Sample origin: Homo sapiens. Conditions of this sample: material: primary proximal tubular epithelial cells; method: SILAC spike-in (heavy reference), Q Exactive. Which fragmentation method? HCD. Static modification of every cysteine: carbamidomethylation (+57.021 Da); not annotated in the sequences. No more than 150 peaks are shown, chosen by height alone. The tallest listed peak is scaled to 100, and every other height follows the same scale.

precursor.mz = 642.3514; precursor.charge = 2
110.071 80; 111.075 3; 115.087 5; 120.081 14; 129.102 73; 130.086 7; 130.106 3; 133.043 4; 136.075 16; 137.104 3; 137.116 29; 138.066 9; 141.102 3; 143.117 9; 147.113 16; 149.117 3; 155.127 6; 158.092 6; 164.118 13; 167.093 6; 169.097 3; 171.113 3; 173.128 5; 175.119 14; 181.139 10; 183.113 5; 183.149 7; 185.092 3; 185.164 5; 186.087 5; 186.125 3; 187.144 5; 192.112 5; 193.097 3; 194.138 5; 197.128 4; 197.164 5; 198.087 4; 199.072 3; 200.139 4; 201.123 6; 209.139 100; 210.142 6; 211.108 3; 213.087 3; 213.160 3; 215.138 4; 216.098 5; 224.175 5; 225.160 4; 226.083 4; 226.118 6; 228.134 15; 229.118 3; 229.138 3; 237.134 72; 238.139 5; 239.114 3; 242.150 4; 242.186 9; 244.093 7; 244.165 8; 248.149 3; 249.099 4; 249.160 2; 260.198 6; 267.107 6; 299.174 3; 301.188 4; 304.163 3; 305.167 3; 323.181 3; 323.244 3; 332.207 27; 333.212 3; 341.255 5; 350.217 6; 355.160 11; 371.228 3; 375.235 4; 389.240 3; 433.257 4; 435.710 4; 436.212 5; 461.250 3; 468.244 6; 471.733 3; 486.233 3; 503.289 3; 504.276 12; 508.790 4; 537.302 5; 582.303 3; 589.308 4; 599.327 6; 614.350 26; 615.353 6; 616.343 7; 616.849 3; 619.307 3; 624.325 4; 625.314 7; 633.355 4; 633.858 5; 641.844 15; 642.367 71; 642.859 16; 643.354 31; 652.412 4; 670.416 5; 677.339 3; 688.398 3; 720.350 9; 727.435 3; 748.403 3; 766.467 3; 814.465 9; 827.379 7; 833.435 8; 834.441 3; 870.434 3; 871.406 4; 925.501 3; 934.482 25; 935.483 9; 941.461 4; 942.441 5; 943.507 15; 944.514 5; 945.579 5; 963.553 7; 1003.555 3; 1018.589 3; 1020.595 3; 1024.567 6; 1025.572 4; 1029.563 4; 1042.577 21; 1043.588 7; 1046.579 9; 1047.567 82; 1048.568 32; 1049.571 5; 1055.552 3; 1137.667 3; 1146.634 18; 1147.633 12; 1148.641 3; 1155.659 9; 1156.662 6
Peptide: HVLTLTDQ(deam)VTR 99%
Mods: deamidation on Q8 | Formula: C55H94N16O19 | Calculated mass: 1282.6881 Da | Precursor error: +0.1 ppm | Matched intensity: 42% | Protein match: Integrin beta-3 (ITGB3, P05106) | Protein positions: 218-228 | Measured neutral mass: 1282.688 Da | Order taken from the database: V9-T10
Peak labels:
ion	m/z
a2	209.139
y9	1047.567
Imm-H	110.071
b2	237.134
y9 isotope	1048.568
b3-H2O	332.207
y8	934.482
y10	1146.634
y1	175.119
y10 isotope	1147.633
y4	504.276
y6	720.350
y8 isotope	935.483
y7	833.435
a2 isotope	210.142
y1-NH3	158.092
b3	350.217
internal VT	201.123
internal VL-CO	185.164
internal VT-H2O	183.113
internal LT-CO	187.144
b2 isotope	238.139
internal VT-CO	173.128
y9 2nd isotope	1049.571
y9-H2O	1029.563
internal LT-H2O	197.128
internal LT	215.138
y3	375.235
b4-H2O	433.257
internal Q(deam)V	229.118
internal VL	213.160
b3-H2O isotope	333.212
y7 isotope	834.441
y5	619.307
Imm-H isotope	111.075
y10 2nd isotope	1148.641